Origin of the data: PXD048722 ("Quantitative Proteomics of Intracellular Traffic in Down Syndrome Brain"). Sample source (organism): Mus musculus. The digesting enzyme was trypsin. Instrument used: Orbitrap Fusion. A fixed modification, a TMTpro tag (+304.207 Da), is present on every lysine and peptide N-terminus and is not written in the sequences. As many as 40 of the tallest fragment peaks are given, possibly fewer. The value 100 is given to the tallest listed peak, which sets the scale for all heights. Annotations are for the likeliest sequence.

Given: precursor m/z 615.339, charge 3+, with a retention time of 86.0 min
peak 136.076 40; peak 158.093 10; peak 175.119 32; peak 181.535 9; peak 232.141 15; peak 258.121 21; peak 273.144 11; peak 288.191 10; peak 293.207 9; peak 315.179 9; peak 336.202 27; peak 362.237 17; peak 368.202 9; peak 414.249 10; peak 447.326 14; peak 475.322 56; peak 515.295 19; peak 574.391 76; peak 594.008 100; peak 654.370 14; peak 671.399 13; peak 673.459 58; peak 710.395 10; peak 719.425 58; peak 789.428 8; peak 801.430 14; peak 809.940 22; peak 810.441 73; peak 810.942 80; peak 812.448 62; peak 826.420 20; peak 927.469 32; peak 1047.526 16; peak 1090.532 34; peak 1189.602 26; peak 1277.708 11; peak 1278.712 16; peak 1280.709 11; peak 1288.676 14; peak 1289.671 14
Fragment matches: 175.119 -> y1 +R, 232.141 -> y2 +G, 368.202 -> y6^2, 362.237 -> b1 +G, 475.322 -> b2 +I, 574.391 -> b3 +V, 673.459 -> b4 +V, 158.093 -> y1-17, 315.179 -> y3-64, 414.249 -> y4-64, 515.295 -> y5-64, 671.399 -> y6-64, 336.202 -> y6-64^2, 447.326 -> a2, 594.008 -> precursor-64^3, 136.076 -> imm(Y)
Peptide matches:
1. GIVVYTGDRTVM[+15.9949]GR	firm, 99%
PTMs: oxidation on M12; Elemental formula: C73[13C]7H135N21[15N]2O24S; Intensity explained: 46%; Bond coverage: 7 of 13; Protein's organism: Mus musculus; Precursor neutral mass: 1842.995 Da; Order not shown by the fragments: Y5-D8, R9-M12